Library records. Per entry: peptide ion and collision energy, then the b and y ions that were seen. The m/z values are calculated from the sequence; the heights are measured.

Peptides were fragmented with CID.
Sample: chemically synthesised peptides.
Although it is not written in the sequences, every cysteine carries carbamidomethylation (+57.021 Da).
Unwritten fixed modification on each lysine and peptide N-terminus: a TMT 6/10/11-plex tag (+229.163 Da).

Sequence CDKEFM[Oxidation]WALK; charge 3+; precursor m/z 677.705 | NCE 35
373.74/2 (y(4)^2+)
376.28/57 (y(1))
390.20/12 (b(1))
431.75/10 (b(3)^2+)
447.26/6 (y(5)^2+)
489.36/82 (y(2))
496.27/90 (b(4)^2+)
505.23/100 (b(2))
520.79/5 (y(6)^2+)
560.40/64 (y(3))
569.80/79 (b(5)^2+)
585.31/5 (y(7)^2+)
643.32/87 (b(6)^2+)
736.36/56 (b(7)^2+)
746.48/61 (y(4))
763.94/69 (y(8)^2+)
771.88/50 (b(8)^2+)
821.46/8 (y(9)^2+)
828.42/42 (b(9)^2+)
862.49/2 (b(3))
893.51/17 (y(5))
991.53/6 (b(4))
1040.58/10 (y(6))
1138.60/5 (b(5))
1169.62/2 (y(7))
1655.83/1 (b(9))

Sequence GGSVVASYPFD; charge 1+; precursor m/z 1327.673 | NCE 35
431.25/16 (b(3))
530.31/45 (b(4))
628.26/3 (y(5))
629.38/67 (b(5))
699.30/2 (y(6))
700.42/83 (b(6))
787.45/88 (b(7))
798.37/19 (y(7))
950.51/100 (b(8))
984.47/2 (y(9))
1047.57/9 (b(9))
1194.64/50 (b(10))

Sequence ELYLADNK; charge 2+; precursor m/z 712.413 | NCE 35
359.21/26 (b(1))
376.28/8 (y(1))
472.30/29 (b(2))
490.32/100 (y(2))
605.35/18 (y(3))
635.36/36 (b(3))
676.38/31 (y(4))
748.44/27 (b(4))
789.47/25 (y(5))
819.48/15 (b(5))
934.51/84 (b(6))
952.53/27 (y(6))
1048.55/5 (b(7))
1065.61/19 (y(7))

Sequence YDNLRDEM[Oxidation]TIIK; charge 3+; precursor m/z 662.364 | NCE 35
376.28/40 (y(1))
489.36/80 (y(2))
503.76/80 (b(6)^2+)
508.26/80 (b(2))
568.28/80 (b(7)^2+)
602.44/40 (y(3))
625.85/40 (y(8)^2+)
703.49/20 (y(4))
739.42/100 (y(10)^2+)
805.41/20 (b(11)^2+)
850.53/20 (y(5))

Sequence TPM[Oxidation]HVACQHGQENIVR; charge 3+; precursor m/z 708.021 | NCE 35
331.22/20 (b(1))
356.69/40 (b(4)^2+)
406.22/20 (b(5)^2+)
441.74/20 (b(6)^2+)
476.75/40 (y(8)^2+)
501.31/40 (y(4))
575.31/20 (b(3))
585.78/40 (b(8)^2+)
620.80/40 (y(10)^2+)
630.36/20 (y(5))
654.31/80 (b(9)^2+)
656.31/80 (y(11)^2+)
682.82/40 (b(10)^2+)
811.43/60 (b(5))
815.44/100 (y(7))
896.42/40 (y(15)^2+)
924.94/20 (b(14)^2+)
952.50/60 (y(8))
974.47/80 (b(15)^2+)
1311.62/20 (y(11))

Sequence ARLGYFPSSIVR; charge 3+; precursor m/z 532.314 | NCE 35
175.12/27 (y(1))
229.16/6 (b(2)^2+)
274.19/3 (y(2))
285.70/1 (b(3)^2+)
301.21/2 (b(1))
314.21/4 (b(4)^2+)
329.70/16 (y(6)^2+)
387.27/6 (y(3))
395.74/13 (b(5)^2+)
403.23/3 (y(7)^2+)
457.31/4 (b(2))
469.28/28 (b(6)^2+)
474.30/14 (y(4))
484.76/3 (y(8)^2+)
513.27/7 (y(9)^2+)
517.80/28 (b(7)^2+)
561.34/33 (y(5))
570.39/2 (b(3))
604.83/75 (b(9)^2+)
627.41/2 (b(4))
647.87/29 (y(11)^2+)
658.39/75 (y(6))
661.38/54 (b(10)^2+)
710.91/100 (b(11)^2+)
790.48/5 (b(5))
805.46/10 (y(7))
937.55/7 (b(6))
968.52/2 (y(8))
1025.54/1 (y(9))
1138.63/2 (y(10))
1208.66/2 (b(9))
1321.75/2 (b(10))

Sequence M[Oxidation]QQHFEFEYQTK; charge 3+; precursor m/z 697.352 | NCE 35
376.28/23 (y(1))
377.21/5 (b(1))
385.69/11 (b(4)^2+)
459.23/17 (b(5)^2+)
477.32/45 (y(2))
505.26/1 (b(2))
523.75/49 (b(6)^2+)
587.30/7 (y(7)^2+)
597.28/30 (b(7)^2+)
605.38/36 (y(3))
633.32/9 (b(3))
660.84/7 (y(8)^2+)
661.81/100 (b(8)^2+)
729.37/13 (y(9)^2+)
743.34/44 (b(9)^2+)
768.45/40 (y(4))
770.38/13 (b(4))
793.40/4 (y(10)^2+)
807.37/41 (b(10)^2+)
857.43/1 (y(11)^2+)
857.89/16 (b(11)^2+)
897.49/13 (y(5))
917.45/2 (b(5))
1044.56/13 (y(6))
1046.49/5 (b(6))
1173.60/6 (y(7))
1320.67/2 (y(8))
1322.60/2 (b(8))

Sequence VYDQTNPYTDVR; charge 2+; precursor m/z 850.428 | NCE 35
274.19/38 (y(2))
329.24/13 (b(1))
375.69/6 (y(6)^2+)
389.21/1 (y(3))
490.26/1 (y(4))
492.30/7 (b(2))
604.78/2 (y(10)^2+)
607.33/78 (b(3))
686.31/1 (y(11)^2+)
735.39/9 (b(4))
750.38/20 (y(6))
864.42/6 (y(7))
950.48/33 (b(6))
965.47/7 (y(8))
1047.53/3 (b(7))
1093.53/56 (y(9))
1208.55/12 (y(10))
1210.59/7 (b(8))
1311.64/4 (b(9))
1371.62/21 (y(11))
1426.67/100 (b(10))
1525.74/7 (b(11))

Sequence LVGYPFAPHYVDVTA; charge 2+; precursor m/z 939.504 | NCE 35
343.25/4 (b(1))
442.32/4 (b(2))
499.34/13 (b(3))
606.34/20 (b(9)^2+)
608.80/1 (y(11)^2+)
662.41/13 (b(4))
667.33/2 (y(6))
687.87/33 (b(10)^2+)
690.34/3 (y(12)^2+)
718.85/3 (y(13)^2+)
737.41/50 (b(11)^2+)
759.46/3 (b(5))
768.38/4 (y(14)^2+)
794.92/100 (b(12)^2+)
804.39/3 (y(7))
844.46/70 (b(13)^2+)
894.98/91 (b(14)^2+)
901.44/16 (y(8))
906.53/56 (b(6))
972.48/2 (y(9))
977.57/33 (b(7))
1074.62/2 (b(8))
1119.55/1 (y(10))
1211.68/5 (b(9))
1216.60/8 (y(11))
1374.74/2 (b(10))
1436.68/2 (y(13))
1535.75/5 (y(14))

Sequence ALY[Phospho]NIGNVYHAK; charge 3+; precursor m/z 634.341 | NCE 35
292.69/43 (y(3)^2+)
301.21/14 (b(1))
374.22/28 (y(4)^2+)
376.28/73 (y(1))
414.29/9 (b(2))
423.76/13 (y(5)^2+)
447.31/100 (y(2))
480.78/9 (y(6)^2+)
509.29/29 (y(7)^2+)
565.83/11 (y(8)^2+)
584.37/85 (y(3))
622.85/30 (y(9)^2+)
657.32/7 (b(3))
727.86/43 (b(10)^2+)
744.37/4 (y(10)^2+)
747.44/52 (y(4))
763.37/25 (b(11)^2+)
771.36/30 (b(4))
800.91/5 (y(11)^2+)
846.50/7 (y(5))
884.45/27 (b(5))
941.47/12 (b(6))
960.55/3 (y(6))
1017.57/4 (y(7))
1055.51/19 (b(7))
1130.65/1 (y(8))
1154.58/21 (b(8))
1317.64/16 (b(9))

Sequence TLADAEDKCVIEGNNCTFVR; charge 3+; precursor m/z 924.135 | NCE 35
331.22/6 (b(1))
421.26/2 (y(3))
444.30/8 (b(2))
515.34/9 (b(3))
522.30/2 (y(4))
630.37/50 (b(4))
651.87/6 (b(8)^2+)
682.33/2 (y(5))
701.40/5 (b(5))
731.88/24 (b(9)^2+)
781.42/30 (b(10)^2+)
796.38/3 (y(6))
830.45/9 (b(6))
837.96/39 (b(11)^2+)
902.48/57 (b(12)^2+)
910.42/11 (y(7))
913.47/100 (y(13)^2+)
930.99/2 (b(13)^2+)
945.47/50 (b(7))
967.44/37 (y(8))
970.98/19 (y(14)^2+)
988.01/8 (b(14)^2+)
1035.50/4 (y(15)^2+)
1045.04/7 (b(15)^2+)
1071.02/81 (y(16)^2+)
1096.48/23 (y(9))
1125.05/4 (b(16)^2+)
1128.53/13 (y(17)^2+)
1164.05/19 (y(18)^2+)
1175.57/7 (b(17)^2+)
1209.57/17 (y(10))
1220.59/15 (y(19)^2+)
1249.11/5 (b(18)^2+)
1298.64/21 (b(19)^2+)
1308.64/40 (y(11))
1468.67/3 (y(12))